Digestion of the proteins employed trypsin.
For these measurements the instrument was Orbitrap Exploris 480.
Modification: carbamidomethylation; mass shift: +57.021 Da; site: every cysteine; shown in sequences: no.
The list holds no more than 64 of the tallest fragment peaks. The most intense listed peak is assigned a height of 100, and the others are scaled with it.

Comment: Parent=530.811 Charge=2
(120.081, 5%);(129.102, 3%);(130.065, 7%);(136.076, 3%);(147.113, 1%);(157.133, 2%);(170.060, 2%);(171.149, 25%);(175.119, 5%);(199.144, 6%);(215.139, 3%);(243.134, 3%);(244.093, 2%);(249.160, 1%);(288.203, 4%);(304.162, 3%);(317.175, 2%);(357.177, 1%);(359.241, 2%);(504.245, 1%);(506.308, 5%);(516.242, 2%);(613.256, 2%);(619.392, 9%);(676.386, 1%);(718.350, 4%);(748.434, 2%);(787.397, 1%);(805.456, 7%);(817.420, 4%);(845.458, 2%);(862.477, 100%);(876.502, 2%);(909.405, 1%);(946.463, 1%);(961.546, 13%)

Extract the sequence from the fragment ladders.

The neutral mass calculated from the precursor m/z 530.811 and charge 2+ is 1059.607 Da.

The y series is read from the C-terminus and starts from water plus a proton (19.018):
y1 175.119: +156.101 = R
y3 359.241: +184.122 = maybe A + L/I; order not shown
y4 506.308: +147.067 = F
y5 619.392: +113.084 = L/I
y6 748.434: +129.042 = E
y7 805.456: +57.022 = G
y8 862.477: +57.021 = G
y9 961.546: +99.069 = V
Subtract the last y ion from the whole peptide (MH+): 99.07 = V

So far the sequence reads VVGGELF[gap 184.122]R, with masses in place of the unread parts. Any L could be I.

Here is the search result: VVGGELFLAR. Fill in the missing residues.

LA weighs 184.121, for the gap of 184.122.
The whole peptide comes to 1059.608 Da, against 1059.607 measured.

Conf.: 0.99
Matched peaks: 120.08 = imm F, 171.15 = a2, 175.12 = y1, 199.14 = b2, 215.14 = int. EL-CO, 243.13 = int. EL, 244.09 = int. GGE, 357.18 = int. GGEL, 359.24 = y3, 506.31 = y4, 619.39 = y5, 748.43 = y6, 805.46 = y7, 845.46 = y8-NH3, 862.48 = y8, 961.55 = y9